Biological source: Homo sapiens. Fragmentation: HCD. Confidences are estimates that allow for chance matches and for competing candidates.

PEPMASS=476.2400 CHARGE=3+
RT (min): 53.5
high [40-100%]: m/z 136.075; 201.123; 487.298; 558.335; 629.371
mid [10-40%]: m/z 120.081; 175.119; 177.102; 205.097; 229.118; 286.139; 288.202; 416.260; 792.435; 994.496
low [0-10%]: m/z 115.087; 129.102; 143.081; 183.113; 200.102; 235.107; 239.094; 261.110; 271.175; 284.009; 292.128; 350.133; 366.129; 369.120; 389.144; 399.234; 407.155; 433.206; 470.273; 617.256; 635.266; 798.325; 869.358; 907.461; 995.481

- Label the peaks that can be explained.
  175.12: y1 +R | 288.20: y2 +L | 416.26: y3 +Q | 487.30: y4 +A | 558.34: y5 +A | 629.37: y6 +A | 792.44: y7 +Y | 907.46: y8 +D | 994.50: y9 +S | 229.12: b2 +DL | 286.14: b3 +G | 433.21: b4 +F | 635.27: b6 +SD | 798.33: b7 +Y | 869.36: b8 +A | 271.18: y2-NH3 | 399.23: y3-NH3 | 470.27: y4-NH3 | 617.26: b6-H2O | 201.12: a2 | 115.09: internal-AA-CO | 143.08: internal-AA | 177.10: internal-GF-CO | 200.10: internal-AQ | 205.10: internal-GF | 235.11: internal-FS | 292.13: internal-GFS | 350.13: internal-FSD | 366.13: internal-SDY | 407.16: internal-GFSD | 120.08: imm. F | 136.08: imm. Y

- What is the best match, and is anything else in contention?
  DLGFSDYAAAQLR
Match confidence: probable, 90%
Other contenders: none

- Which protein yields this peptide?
  Pre-mRNA-splicing factor SYF2 (SYF2, O95926), residues 121 to 133.

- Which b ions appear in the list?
  b2, b3, b4, b6, b7 and b8.